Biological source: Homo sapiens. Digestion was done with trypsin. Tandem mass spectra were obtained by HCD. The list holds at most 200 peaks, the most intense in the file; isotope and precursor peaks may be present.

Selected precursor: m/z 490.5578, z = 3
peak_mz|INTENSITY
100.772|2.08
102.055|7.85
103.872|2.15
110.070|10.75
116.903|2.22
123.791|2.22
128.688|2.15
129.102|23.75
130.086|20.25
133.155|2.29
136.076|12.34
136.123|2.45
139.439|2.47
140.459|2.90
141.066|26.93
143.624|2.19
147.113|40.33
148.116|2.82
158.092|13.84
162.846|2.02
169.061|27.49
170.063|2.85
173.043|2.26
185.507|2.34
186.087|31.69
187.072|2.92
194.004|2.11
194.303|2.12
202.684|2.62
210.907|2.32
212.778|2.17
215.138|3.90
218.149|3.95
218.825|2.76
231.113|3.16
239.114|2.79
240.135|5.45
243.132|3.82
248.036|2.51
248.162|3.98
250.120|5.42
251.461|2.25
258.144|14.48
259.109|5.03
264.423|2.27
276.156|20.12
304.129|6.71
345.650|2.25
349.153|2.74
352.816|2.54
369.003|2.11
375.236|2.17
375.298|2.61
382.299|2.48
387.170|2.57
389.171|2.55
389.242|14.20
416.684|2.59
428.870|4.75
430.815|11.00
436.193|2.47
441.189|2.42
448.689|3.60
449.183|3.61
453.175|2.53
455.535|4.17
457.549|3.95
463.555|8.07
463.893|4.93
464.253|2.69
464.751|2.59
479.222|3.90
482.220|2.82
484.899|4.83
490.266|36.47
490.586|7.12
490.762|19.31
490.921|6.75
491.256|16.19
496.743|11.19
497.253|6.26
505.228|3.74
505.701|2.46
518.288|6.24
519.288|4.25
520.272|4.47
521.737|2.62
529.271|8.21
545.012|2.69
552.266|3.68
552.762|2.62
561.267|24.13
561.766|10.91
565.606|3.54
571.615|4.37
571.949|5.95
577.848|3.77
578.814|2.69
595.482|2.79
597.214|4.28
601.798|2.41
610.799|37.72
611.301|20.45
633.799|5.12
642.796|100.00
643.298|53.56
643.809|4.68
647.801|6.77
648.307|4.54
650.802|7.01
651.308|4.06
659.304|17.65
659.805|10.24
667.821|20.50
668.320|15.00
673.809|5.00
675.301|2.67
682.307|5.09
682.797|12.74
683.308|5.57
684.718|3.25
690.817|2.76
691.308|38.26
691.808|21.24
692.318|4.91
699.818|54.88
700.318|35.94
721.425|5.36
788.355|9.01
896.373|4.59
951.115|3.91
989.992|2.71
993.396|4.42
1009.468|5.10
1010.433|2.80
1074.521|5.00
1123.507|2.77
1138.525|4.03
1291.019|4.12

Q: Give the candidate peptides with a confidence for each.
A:
* ANYERGNM[+15.9949]ELEK, very high

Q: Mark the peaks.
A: 642.796 is y10^2 | 699.818 is y11^2 | 643.298 is y10^2 13C | 147.113 is y1 | 691.308 is b6 | 610.799 is y10-CH4SO^2 | 700.318 is y11^2 13C | 186.087 is b2 | 169.061 is b2-NH3 | 561.267 is y9^2 | 129.102 is y1-H2O | 667.821 is y11-CH4SO^2 | 611.301 is y10-CH4SO^2 13C | 130.086 is y1-NH3 | 276.156 is y2 | 668.320 is y11-CH4SO^2 13C | 258.144 is y2-H2O | 389.242 is y3 | 158.092 is a2 | 136.076 is immonium Y | 496.743 is y8^2 | 561.766 is y9^2 13C | 529.271 is y9-CH4SO^2 | 102.055 is immonium E | 518.288 is y4 | 633.799 is y10-H2O^2 | 692.318 is b6 13C | 428.870 is y10^3 | 519.288 is y4 13C | 215.138 is internal EL-CO | 243.132 is internal EL | 552.266 is y9-H2O^2 | 170.063 is b2-NH3 13C | 148.116 is y1 13C | 690.817 is y11-H2O^2 | 349.153 is b3 | 552.762 is y9-H2O^2 13C